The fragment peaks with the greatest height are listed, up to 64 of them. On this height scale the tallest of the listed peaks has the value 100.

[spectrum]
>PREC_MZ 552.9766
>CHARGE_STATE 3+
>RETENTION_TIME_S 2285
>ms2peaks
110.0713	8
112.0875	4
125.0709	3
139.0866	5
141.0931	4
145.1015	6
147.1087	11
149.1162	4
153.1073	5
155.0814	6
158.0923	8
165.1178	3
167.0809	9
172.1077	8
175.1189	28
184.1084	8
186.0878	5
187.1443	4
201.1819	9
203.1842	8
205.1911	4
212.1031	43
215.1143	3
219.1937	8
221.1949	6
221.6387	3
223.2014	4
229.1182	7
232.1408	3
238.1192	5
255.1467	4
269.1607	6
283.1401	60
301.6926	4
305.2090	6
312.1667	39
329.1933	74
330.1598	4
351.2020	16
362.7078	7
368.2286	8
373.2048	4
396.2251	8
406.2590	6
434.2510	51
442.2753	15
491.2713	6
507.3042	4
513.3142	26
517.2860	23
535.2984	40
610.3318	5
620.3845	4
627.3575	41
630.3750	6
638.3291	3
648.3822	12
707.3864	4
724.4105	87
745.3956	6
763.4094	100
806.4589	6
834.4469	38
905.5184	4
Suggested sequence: (itraq8)-ETIDAVPNAIPGR, secure
PTMs: an iTRAQ 8-plex tag on the N-terminus | Chemical formula: C65[13C]7H121N20[15N]O23 | Calculated mass: 1655.9149 Da | Mass error: -4.2 ppm | Bond coverage: 12 of 12 | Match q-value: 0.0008
Assigned peaks:
112.09 immonium R-NH3
155.08 int. PG
158.09 y1-NH3
175.12 y1
184.11 int. PN-CO
186.09 int. NA
212.10 int. PN
215.11 y2-NH3
221.64 y4++
229.12 int. ID
232.14 y2
283.14 int. PNA
305.21 intact tag
312.17 y3-NH3
329.19 y3
362.71 y7++
396.23 int. PNAI
406.26 a1
434.25 b1
442.28 y4
507.30 a2
513.31 y5
517.29 b2-H2O
535.30 b2
610.33 y6-NH3
620.38 a3
627.36 y6
630.38 b3-H2O
648.38 b3
707.39 y7-NH3
724.41 y7
745.40 b4-H2O
763.41 b4
806.46 y8-NH3
834.45 b5

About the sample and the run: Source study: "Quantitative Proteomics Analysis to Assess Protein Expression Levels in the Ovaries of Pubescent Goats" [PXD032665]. The sample originates from Capra hircus. Recorded for this sample: strain: Anhui white goat; material: ovary; itraq mix: prepubertal and pubertal ovaries. Proteins were digested with trypsin. The mass spectrometer used for acquisition was Q Exactive HF.